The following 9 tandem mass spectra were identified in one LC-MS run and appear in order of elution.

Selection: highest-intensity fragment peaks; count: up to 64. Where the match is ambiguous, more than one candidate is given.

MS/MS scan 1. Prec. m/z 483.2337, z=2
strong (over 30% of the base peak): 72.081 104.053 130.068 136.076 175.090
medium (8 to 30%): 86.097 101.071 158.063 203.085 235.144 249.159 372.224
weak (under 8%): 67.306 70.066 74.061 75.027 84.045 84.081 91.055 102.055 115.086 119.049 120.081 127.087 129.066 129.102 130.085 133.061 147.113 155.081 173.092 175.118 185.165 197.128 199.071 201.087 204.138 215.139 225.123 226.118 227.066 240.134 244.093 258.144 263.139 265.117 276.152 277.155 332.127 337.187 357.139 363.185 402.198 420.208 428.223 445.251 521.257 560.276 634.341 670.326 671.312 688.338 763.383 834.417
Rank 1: MAELTGSEK (prob. 99%)
Ions assigned:
- imm. T, 74.061
- imm. E-H2O, 84.045
- imm. K-NH3, 84.081
- imm. L/I, 86.097
- imm. E, 102.055
- imm. M, 104.053
- y(1)-H2O+, 129.102
- y(1)-NH3+, 130.085
- y(1)+, 147.113
- a(2)+, 175.090
- b(2)+, 203.085
- y(2)-H2O+, 258.144
- y(2)+, 276.152
- b(3)+, 332.127
- y(3)+, 363.185
- y(4)-H2O+, 402.198
- y(4)+, 420.208
- y(5)+, 521.257
- y(6)+, 634.341
- y(7)+, 763.383
- y(8)+, 834.417

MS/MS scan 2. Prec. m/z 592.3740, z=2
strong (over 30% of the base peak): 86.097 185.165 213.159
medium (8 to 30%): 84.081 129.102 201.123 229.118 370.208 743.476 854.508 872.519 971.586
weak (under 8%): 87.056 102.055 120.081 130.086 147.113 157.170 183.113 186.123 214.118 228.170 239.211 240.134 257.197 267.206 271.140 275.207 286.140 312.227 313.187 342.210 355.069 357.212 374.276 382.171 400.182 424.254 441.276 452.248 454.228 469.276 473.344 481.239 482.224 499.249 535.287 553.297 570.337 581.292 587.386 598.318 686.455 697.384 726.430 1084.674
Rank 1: VLVEGVNVVKK (prob. 99%)
Ions assigned:
- imm. K-NH3, 84.081
- imm. L/I, 86.097
- imm. N, 87.056
- imm. E, 102.055
- y(1)-H2O+, 129.102
- y(1)-NH3+, 130.086
- y(1)+, 147.113
- a(2)+, 185.165
- int VN-CO, 186.123
- int VE-CO, 201.123
- b(2)+, 213.159
- int VN, 214.118
- int VK, 228.170
- int VE, 229.118
- y(2)-H2O+, 257.197
- int GVN, 271.140
- y(2)+, 275.207
- int VEG, 286.140
- b(3)+, 312.227
- int VNV, 313.187
- int GVNV, 370.208
- y(3)+, 374.276
- int EGVN, 400.182
- y(4)+, 473.344
- y(5)+, 587.386
- y(6)+, 686.455
- y(7)+, 743.476
- y(8)-H2O+, 854.508
- y(8)+, 872.519
- y(9)+, 971.586
- y(10)+, 1084.674

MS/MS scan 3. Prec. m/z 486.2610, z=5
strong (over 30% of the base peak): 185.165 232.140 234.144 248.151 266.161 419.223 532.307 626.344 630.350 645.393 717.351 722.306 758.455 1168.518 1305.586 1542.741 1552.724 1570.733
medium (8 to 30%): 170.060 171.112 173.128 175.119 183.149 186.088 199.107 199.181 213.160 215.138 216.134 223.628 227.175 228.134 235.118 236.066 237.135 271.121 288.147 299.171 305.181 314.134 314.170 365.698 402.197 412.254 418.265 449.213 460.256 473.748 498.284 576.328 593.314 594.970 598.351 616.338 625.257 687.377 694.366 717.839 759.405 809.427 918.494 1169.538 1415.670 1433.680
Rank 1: HKPTFTPHVDTGDHVILINASK (prob. 90%)
Ions assigned:
- int PT-CO, 171.112
- int VI-CO, 185.165
- int NA, 186.088
- int PT, 199.107
- int IL-CO, 199.181
- int VI, 213.160
- y(2)-H2O+, 216.134
- b(4)-H2O++, 223.628
- int IL, 227.175
- int IN, 228.134
- y(2)+, 234.144
- int PH, 235.118
- int HV, 237.135
- b(2)-H2O+, 248.151
- b(2)+, 266.161
- int INA, 299.171
- y(3)+, 305.181
- y(4)-NH3+, 402.197
- int LINA, 412.254
- y(4)+, 419.223
- int PHVD, 449.213
- b(8)++, 473.748
- y(5)+, 532.307
- b(5)-H2O+, 593.314
- b(16)+++, 594.970
- y(6)+, 645.393
- b(6)-H2O+, 694.366
- b(7)+, 809.427
- b(13)-H2O+, 1415.670
- b(13)+, 1433.680
- a(14)+, 1542.741
- b(14)-H2O+, 1552.724
- b(14)+, 1570.733

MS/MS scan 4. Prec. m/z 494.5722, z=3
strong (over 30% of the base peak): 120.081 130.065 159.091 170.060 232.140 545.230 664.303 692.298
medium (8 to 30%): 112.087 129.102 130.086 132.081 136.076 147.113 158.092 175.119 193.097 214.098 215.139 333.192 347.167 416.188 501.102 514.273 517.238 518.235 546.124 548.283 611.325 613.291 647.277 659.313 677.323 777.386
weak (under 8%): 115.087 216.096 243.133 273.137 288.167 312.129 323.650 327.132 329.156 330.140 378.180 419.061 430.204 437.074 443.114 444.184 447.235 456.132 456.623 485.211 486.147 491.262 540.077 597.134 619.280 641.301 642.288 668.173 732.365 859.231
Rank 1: SGRDEFIETNWK (prob. 99%)
Ions assigned:
- imm. R-NH3, 112.087
- imm. F, 120.081
- y(1)-H2O+, 129.102
- y(1)-NH3+, 130.086
- y(1)+, 147.113
- imm. W, 159.091
- int GRD, 329.156
- y(2)+, 333.192
- b(4)+, 416.188
- y(3)-NH3+, 430.204
- y(3)+, 447.235
- a(5)+, 517.238
- b(9)++, 518.235
- b(5)+, 545.230
- y(4)+, 548.283
- y(5)-H2O+, 659.313
- a(6)+, 664.303
- y(5)+, 677.323
- b(6)+, 692.298

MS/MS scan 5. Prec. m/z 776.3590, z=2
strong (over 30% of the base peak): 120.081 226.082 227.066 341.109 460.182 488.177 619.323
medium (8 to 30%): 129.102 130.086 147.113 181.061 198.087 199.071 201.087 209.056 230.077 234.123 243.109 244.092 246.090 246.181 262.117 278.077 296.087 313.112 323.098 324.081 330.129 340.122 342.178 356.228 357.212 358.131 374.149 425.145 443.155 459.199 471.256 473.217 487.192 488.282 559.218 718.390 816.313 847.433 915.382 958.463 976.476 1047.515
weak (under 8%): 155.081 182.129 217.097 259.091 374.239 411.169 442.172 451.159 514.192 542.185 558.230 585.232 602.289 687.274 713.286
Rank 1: QDNFAEEVMNQVK (prob. 99%)
Ions assigned:
- imm. F, 120.081
- y(1)-H2O+, 129.102
- y(1)-NH3+, 130.086
- y(1)+, 147.113
- int AE, 201.087
- b(2)-H2O+, 226.082
- b(2)-NH3+, 227.066
- int DN, 230.077
- int NF-CO, 234.123
- int NQ, 243.109
- b(2)+, 244.092
- int MN, 246.090
- y(2)+, 246.181
- int EE, 259.091
- int NF, 262.117
- int AEE, 330.129
- b(3)-H2O+, 340.122
- b(3)-NH3+, 341.109
- int NQV, 342.178
- y(3)-H2O+, 356.228
- y(3)-NH3+, 357.212
- b(3)+, 358.131
- int MNQ, 374.149
- y(3)+, 374.239
- y(4)-NH3+, 471.256
- int VMNQ, 473.217
- b(4)-H2O+, 487.192
- b(4)-NH3+, 488.177
- y(4)+, 488.282
- b(5)-H2O+, 558.230
- b(5)-NH3+, 559.218
- y(5)+, 619.323
- b(6)-H2O+, 687.274
- y(6)+, 718.390
- b(7)-H2O+, 816.313
- y(7)+, 847.433
- b(8)-H2O+, 915.382
- y(8)-H2O+, 958.463
- y(8)+, 976.476
- y(9)+, 1047.515

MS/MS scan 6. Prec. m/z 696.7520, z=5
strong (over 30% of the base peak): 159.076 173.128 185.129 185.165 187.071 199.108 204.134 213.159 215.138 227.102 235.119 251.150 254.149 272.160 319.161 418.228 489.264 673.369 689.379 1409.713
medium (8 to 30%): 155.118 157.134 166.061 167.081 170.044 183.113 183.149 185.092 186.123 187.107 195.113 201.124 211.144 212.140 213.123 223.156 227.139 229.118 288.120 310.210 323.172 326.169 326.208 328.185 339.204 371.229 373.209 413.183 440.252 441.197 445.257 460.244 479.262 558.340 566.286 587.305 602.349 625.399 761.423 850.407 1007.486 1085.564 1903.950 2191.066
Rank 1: VLDATPWEIAHTIHPHPSLSEAMGEASLAVDGK (prob. 90%)
Ions assigned:
- a(2)+, 185.165
- y(2)-H2O+, 186.123
- y(2)-NH3+, 187.107
- y(2)+, 204.134
- b(2)+, 213.159
- int ASL-H2O, 254.149
- int ASL, 272.160
- int DAT, 288.120
- y(3)+, 319.161
- b(3)+, 328.185
- int SLAV, 371.229
- int PWE, 413.183
- y(4)+, 418.228
- y(5)+, 489.264
- y(6)+, 602.349
- y(7)+, 689.379

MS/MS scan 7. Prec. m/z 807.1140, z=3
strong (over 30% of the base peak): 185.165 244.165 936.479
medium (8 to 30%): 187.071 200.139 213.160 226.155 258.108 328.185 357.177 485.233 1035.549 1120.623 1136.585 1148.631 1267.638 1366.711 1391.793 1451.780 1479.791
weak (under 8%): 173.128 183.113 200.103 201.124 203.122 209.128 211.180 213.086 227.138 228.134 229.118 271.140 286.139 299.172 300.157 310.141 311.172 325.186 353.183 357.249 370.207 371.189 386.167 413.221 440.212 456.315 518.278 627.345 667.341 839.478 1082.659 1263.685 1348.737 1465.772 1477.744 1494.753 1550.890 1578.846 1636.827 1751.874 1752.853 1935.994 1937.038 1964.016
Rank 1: VIDAAQVMSIPPDREIIDVIPK (prob. 90%)
Ions assigned:
- a(2)+, 185.165
- b(2)+, 213.160
- y(2)-H2O+, 226.155
- y(2)-NH3+, 227.138
- y(2)+, 244.165
- int DAA, 258.108
- int AAQ, 271.140
- int AQV, 299.172
- int IDA, 300.157
- int PPD, 310.141
- b(3)+, 328.185
- y(3)+, 357.249
- int AAQV, 370.207
- int IDAA, 371.189
- int DAAQ, 386.167
- y(4)+, 456.315
- y(9)+, 1082.659
- y(12)+, 1391.793
- b(18)+, 1964.016

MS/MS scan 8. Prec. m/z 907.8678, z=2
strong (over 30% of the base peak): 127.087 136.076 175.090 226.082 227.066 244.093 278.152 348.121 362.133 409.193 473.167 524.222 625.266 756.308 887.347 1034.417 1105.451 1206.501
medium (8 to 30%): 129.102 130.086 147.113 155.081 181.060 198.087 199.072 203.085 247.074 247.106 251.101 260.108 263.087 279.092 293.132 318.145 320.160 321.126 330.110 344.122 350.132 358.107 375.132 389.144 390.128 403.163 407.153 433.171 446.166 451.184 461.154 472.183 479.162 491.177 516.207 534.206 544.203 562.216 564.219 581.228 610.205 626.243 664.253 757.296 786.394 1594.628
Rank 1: AMQDYTAFMMTDMMK (prob. 99%)
Ions assigned:
- y(1)-H2O+, 129.102
- y(1)-NH3+, 130.086
- imm. Y, 136.076
- y(1)+, 147.113
- a(2)+, 175.090
- b(2)+, 203.085
- y(2)+, 278.152
- int TAF, 320.160
- int MTD-H2O, 330.110
- int MTD, 348.121
- int MQD, 375.132
- int QDY, 407.153
- y(3)+, 409.193
- b(4)+, 446.166
- int DYTA, 451.184
- int MMTD, 479.162
- y(4)+, 524.222
- y(5)+, 625.266
- y(6)+, 756.308
- y(7)+, 887.347
- y(8)+, 1034.417
- y(9)+, 1105.451
- y(10)+, 1206.501
- y(13)-H2O+, 1594.628

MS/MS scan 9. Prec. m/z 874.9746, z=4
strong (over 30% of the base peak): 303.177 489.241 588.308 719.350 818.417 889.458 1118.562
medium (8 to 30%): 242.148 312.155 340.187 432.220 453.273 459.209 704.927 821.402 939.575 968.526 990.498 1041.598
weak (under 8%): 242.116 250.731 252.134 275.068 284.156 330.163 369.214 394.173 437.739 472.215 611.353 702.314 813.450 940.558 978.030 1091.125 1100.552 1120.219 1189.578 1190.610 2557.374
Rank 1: MKKPELLVTPTAVSEIESLLQAGATAVMVGEQR (prob. 90%)
Ions assigned:
- int LQ, 242.148
- y(2)+, 303.177
- int SEI-H2O, 312.155
- int SEI, 330.163
- int PEL, 340.187
- int PTAV, 369.214
- y(3)+, 432.220
- int PELL, 453.273
- int SEIE, 459.209
- y(4)-NH3+, 472.215
- y(4)+, 489.241
- y(5)+, 588.308
- b(11)-NH3++, 611.353
- y(6)+, 719.350
- y(7)+, 818.417
- y(8)+, 889.458
- b(8)+, 939.575
- b(18)-H2O++, 968.526
- y(9)+, 990.498
- y(11)-H2O+, 1100.552
- y(11)+, 1118.562

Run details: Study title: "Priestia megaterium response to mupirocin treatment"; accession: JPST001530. The biological material was derived from Priestia megaterium NBRC 15308 = ATCC 14581. The sample: strain: NBRC 15308 (ATCC 14581). The protease used was trypsin. Acquisition instrument: Q Exactive.